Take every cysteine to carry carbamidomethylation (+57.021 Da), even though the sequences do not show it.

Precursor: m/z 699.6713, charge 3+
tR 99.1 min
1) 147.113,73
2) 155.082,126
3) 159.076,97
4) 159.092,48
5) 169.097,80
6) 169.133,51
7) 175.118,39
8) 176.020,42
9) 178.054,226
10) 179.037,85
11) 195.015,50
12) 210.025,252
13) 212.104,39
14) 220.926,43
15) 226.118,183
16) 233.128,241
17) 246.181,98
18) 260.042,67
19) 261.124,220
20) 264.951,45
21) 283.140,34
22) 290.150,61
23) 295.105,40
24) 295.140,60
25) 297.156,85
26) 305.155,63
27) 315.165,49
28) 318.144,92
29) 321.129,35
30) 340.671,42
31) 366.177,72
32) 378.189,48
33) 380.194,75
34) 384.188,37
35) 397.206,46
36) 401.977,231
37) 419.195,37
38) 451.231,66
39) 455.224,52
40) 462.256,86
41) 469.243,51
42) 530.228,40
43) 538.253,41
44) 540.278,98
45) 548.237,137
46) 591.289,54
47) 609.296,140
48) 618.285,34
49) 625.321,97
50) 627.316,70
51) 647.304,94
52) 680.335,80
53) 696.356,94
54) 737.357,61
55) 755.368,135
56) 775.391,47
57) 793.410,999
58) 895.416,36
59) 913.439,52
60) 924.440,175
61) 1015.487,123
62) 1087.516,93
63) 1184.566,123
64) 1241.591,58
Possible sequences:
1. SAPGAATAASAGPYMPAYSEVK (confidence 0.99)
Precursor mass error: +1.7 ppm
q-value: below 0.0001
Taxon: Leishmania tarentolae
Measured neutral mass: 2095.992 Da
Order taken from the database: S1-A2, P3-A5, T7-A8, A9-A11, S19-E20
Peak labels:
1) 147.113,73 y1
2) 155.082,126 int. PG
3) 159.076,97 b2
4) 159.092,48 ?
5) 169.097,80 int. AP
6) 169.133,51 ?
7) 175.118,39 ?
8) 176.020,42 ?
9) 178.054,226 ?
10) 179.037,85 ?
11) 195.015,50 ?
12) 210.025,252 ?
13) 212.104,39 ?
14) 220.926,43 ?
15) 226.118,183 int. APG
16) 233.128,241 int. PY-CO
17) 246.181,98 y2
18) 260.042,67 ?
19) 261.124,220 int. PY
20) 264.951,45 ?
21) 283.140,34 ?
22) 290.150,61 ?
23) 295.105,40 ?
24) 295.140,60 b4-H2O
25) 297.156,85 int. APGA
26) 305.155,63 ?
27) 315.165,49 int. AATA
28) 318.144,92 int. GPY
29) 321.129,35 ?
30) 340.671,42 ?
31) 366.177,72 b5-H2O
32) 378.189,48 ?
33) 380.194,75 ?
34) 384.188,37 b5
35) 397.206,46 y7++
36) 401.977,231 ?
37) 419.195,37 int. PAYS
38) 451.231,66 ?
39) 455.224,52 b6
40) 462.256,86 y4
41) 469.243,51 int. PGAATA
42) 530.228,40 ?
43) 538.253,41 ?
44) 540.278,98 ?
45) 548.237,137 int. PAYSE
46) 591.289,54 ?
47) 609.296,140 b8-H2O
48) 618.285,34 ?
49) 625.321,97 y5
50) 627.316,70 b8
51) 647.304,94 int. PAYSEV
52) 680.335,80 b9-H2O
53) 696.356,94 y6
54) 737.357,61 ?
55) 755.368,135 ?
56) 775.391,47 y7-H2O
57) 793.410,999 y7
58) 895.416,36 ?
59) 913.439,52 b12
60) 924.440,175 y8
61) 1015.487,123 ?
62) 1087.516,93 y9
63) 1184.566,123 y10
64) 1241.591,58 y11

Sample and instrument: Species listed for the study: Leishmania tarentolae and Trypanosoma cruzi cruzi. Proteolytic enzyme: trypsin. Measured on Q Exactive (HCD).